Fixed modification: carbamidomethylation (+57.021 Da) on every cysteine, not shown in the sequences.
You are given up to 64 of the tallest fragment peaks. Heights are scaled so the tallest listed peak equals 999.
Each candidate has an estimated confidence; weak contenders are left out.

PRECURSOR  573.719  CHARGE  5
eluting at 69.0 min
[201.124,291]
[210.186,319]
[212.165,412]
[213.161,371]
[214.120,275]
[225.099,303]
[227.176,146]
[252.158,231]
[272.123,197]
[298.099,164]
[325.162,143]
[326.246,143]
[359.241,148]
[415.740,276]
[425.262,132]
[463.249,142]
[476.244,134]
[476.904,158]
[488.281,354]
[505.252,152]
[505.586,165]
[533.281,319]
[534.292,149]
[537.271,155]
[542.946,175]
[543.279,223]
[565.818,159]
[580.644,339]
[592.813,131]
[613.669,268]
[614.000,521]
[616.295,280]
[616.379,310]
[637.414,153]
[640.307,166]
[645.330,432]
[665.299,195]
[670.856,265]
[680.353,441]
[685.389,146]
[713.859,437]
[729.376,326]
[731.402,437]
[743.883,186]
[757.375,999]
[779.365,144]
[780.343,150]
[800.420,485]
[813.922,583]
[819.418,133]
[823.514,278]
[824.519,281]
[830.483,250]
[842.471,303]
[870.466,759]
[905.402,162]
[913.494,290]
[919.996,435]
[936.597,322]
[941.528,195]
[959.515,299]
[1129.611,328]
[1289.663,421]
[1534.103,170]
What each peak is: {"y3 +LAR": 359.241, "y4 +E": 488.281, "y5 +K": 616.379, "y6 +D": 731.402, "y7 +V": 830.483, "y7^2": 415.740, "y8 +E": 959.515, "y10 +GL": 1129.611, "y11 +C": 1289.663, "y11^2": 645.330, "y12^2 +H": 713.859, "y12^3": 476.244, "y13^2 +S": 757.375, "y13^3": 505.252, "y14^2 +L": 813.922, "y14^3": 542.946, "y15^2 +L": 870.466, "y15^3": 580.644, "y16^2 +V": 919.996, "y16^3": 613.669, "b7": 685.389, "b8 +D": 800.420, "b9 +I": 913.494, "int LS": 201.124, "int IV": 213.161, "int SH": 225.099, "int II": 227.176, "int GVD": 272.123, "int HC": 298.099, "int IIV": 326.246, "y13^3 iso1": 505.586, "y14^3 iso1": 543.279, "y16^3 iso1": 614.000}
Suggested sequence: ALTDKGVDIIVLLSHCGLEVDKELAR
Match confidence: confident, 99%
Not ruled out: nothing close
Mods: only the fixed ones | Chemical formula: C125H214N34O40S | Matched intensity: 61% | Bonds covered: 16 of 25 | Measured neutral mass: 2863.559 Da

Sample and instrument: This one is from Galleria mellonella. Digested with trypsin. For these measurements the instrument was Q Exactive HF.